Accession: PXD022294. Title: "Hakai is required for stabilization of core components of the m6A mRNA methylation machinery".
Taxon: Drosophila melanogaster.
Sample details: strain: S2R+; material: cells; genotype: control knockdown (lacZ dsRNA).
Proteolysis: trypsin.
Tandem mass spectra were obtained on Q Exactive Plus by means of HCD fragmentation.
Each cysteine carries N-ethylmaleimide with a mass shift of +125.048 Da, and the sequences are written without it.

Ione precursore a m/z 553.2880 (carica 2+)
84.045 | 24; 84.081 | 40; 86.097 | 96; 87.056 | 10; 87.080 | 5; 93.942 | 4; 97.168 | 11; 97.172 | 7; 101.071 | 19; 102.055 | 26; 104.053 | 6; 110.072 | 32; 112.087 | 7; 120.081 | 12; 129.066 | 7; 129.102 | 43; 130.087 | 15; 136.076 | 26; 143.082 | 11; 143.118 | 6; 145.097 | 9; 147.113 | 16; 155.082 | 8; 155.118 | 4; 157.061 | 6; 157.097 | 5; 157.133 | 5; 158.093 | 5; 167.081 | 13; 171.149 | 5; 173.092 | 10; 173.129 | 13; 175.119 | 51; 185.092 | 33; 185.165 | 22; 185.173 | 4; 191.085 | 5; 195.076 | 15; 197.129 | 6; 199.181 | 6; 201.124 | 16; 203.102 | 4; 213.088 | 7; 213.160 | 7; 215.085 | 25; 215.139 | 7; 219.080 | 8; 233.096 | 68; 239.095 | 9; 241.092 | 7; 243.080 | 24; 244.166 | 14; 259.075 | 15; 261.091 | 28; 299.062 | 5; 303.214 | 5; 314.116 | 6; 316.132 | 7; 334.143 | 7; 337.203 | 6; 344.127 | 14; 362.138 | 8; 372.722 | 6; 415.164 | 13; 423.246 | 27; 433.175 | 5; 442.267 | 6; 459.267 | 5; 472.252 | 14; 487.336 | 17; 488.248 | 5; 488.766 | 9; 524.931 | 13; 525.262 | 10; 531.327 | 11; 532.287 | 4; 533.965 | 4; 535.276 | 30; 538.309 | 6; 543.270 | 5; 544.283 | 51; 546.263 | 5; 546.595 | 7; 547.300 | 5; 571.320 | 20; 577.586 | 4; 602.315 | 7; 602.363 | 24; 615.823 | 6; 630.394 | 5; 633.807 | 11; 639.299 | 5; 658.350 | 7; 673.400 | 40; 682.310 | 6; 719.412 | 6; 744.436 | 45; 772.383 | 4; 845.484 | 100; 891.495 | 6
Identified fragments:
| m/z | ion |
|---|---|
| 175.119 | y1 |
| 303.214 | y2 |
| 487.336 | y4 |
| 602.363 | y5 |
| 673.400 | y6 |
| 337.203 | y6++ |
| 744.436 | y7 |
| 372.722 | y7++ |
| 845.484 | y8 |
| 423.246 | y8++ |
| 261.091 | b2 |
| 362.138 | b3 |
| 433.175 | b4 |
| 158.093 | y1-NH3 |
| 488.248 | y9-NH3++ |
| 243.080 | b2-H2O |
| 344.127 | b3-H2O |
| 415.164 | b4-H2O |
| 233.096 | a2 |
| 334.143 | a3 |
| 544.283 | precursor-H2O++ |
| 143.082 | internal-AA |
| 145.097 | internal-TA-CO |
| 155.082 | internal-TA-H2O |
| 173.092 | internal-TA |
| 84.081 | Imm-K-NH3 |
| 86.097 | Imm-L/I |
| 104.053 | Imm-M |
| 112.087 | Imm-R-NH3 |
Match: [+26.0157]-SM[+15.9949]TAADAIKR, 85%
Monoisotopic mass: 1104.5597 Da
Mass error: +1.5 ppm
Protein: E1 ubiquitin-activating enzyme (Uba1, Q8T0L3)
Residues: 664-673
Protein's organism: Drosophila melanogaster
Precursor neutral mass: 1104.561 Da
Order not fixed by the main ion series: S1-M2, A7-I8